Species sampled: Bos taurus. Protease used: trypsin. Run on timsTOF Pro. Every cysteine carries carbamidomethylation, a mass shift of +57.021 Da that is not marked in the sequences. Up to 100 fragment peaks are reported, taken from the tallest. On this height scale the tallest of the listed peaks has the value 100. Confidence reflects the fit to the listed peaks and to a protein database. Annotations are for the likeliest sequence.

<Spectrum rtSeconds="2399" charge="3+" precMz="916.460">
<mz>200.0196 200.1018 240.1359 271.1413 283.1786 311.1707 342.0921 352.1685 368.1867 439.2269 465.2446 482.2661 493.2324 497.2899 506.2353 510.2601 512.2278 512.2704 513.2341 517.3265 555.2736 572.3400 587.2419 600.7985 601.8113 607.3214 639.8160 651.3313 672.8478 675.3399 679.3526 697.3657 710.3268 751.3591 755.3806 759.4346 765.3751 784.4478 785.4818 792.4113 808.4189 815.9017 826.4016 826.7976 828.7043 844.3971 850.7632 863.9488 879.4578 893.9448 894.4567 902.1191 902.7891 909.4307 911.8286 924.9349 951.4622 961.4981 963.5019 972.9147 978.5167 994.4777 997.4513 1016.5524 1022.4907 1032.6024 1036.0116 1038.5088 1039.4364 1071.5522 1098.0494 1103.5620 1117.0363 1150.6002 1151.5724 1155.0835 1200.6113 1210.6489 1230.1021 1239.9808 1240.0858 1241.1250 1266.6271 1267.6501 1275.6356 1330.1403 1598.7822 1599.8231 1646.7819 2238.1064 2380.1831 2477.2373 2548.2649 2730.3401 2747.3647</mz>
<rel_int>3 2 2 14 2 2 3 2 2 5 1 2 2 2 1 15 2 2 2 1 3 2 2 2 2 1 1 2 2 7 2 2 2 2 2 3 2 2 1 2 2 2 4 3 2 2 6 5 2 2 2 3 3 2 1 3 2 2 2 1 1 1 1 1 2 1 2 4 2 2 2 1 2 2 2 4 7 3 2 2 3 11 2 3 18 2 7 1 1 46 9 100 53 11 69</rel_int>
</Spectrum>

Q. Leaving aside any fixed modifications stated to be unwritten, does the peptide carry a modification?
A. The answer is no.

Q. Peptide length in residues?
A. Residues: 28.

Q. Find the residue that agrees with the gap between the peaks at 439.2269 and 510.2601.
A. Gap: 71.0332 | Match: alanine (A) | Residue mass: 71.0371

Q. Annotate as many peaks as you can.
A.
200.1018 b(2)
271.1413 b(3)
311.1707 int APAA
368.1867 b(4)
439.2269 b(5)
482.2661 a(6)
493.2324 b(6)-NH3
510.2601 b(6)
512.2278 int PADEV
517.3265 y(5)
600.7985 y(12) 2+
607.3214 b(7)
651.3313 y(13) 2+
751.3591 y(15) 2+
765.3751 b(16)-H2O 2+
863.9488 y(17) 2+
893.9448 b(19) 2+
961.4981 y(9)
994.4777 b(21) 2+
1103.5620 y(11)
1155.0835 y(23) 2+
1200.6113 y(12)
1230.1021 y(25)-H2O 2+
1330.1403 y(27)-NH3 2+
1598.7822 y(16)
2238.1064 y(22)
2380.1831 y(24)
2477.2373 y(25)
2548.2649 y(26)
2747.3647 p

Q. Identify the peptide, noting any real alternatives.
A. AQAPAAPADEVKPAETPAANSDQTVAVK
Match confidence: secure, 99%
Close rivals: none in contention

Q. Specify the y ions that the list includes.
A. y5, y9, y11, y12, y13, y15, y16, y17, y22, y23, y24, y25 and y26.